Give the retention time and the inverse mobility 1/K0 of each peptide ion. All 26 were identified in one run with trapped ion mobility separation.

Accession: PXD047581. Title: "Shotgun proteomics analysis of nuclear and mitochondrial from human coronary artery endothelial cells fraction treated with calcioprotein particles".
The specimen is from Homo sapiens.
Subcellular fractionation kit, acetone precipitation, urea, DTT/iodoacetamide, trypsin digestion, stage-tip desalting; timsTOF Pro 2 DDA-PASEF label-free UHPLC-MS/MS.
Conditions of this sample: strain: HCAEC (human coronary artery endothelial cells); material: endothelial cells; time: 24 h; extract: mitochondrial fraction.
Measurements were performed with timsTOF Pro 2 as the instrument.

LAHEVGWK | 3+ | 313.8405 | 9.8 min | 0.698
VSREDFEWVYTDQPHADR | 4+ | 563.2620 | 25.9 min | 0.829
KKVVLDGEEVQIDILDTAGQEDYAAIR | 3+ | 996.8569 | 41.2 min | 1.031
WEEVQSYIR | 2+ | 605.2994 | 24.9 min | 0.896
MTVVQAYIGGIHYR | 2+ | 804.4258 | 32.8 min | 1.107
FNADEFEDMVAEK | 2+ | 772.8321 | 36.2 min | 0.992
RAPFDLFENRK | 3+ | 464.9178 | 22.6 min | 0.792
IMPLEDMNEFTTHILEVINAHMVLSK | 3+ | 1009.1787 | 53.6 min | 1.187
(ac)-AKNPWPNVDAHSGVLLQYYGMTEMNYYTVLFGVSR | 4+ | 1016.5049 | 51.3 min | 1.039
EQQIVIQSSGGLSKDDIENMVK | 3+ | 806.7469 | 33.2 min | 0.968
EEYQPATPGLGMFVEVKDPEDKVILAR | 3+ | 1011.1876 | 42.3 min | 1.073
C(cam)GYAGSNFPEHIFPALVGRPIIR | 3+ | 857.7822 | 42.5 min | 1.086
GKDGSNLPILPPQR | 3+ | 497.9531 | 20.5 min | 0.795
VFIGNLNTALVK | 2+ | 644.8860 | 36.1 min | 0.945
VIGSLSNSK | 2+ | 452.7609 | 9.5 min | 0.783
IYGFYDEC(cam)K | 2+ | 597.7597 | 22.3 min | 0.892
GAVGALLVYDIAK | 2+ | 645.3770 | 41.1 min | 0.981
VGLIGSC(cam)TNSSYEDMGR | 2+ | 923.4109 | 25.7 min | 1.087
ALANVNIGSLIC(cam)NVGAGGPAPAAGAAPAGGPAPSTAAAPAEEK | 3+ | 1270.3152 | 45.1 min | 1.159
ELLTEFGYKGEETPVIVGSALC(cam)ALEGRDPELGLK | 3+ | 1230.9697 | 50.6 min | 1.351
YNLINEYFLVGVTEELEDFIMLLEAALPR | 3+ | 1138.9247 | 54.8 min | 1.256
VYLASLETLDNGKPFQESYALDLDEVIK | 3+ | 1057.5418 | 50.0 min | 1.114
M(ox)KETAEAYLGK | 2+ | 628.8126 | 9.7 min | 0.940
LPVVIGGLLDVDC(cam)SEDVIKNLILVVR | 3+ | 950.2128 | 54.2 min | 1.043
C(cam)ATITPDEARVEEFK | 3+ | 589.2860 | 21.5 min | 0.882
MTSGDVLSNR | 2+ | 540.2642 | 12.2 min | 0.855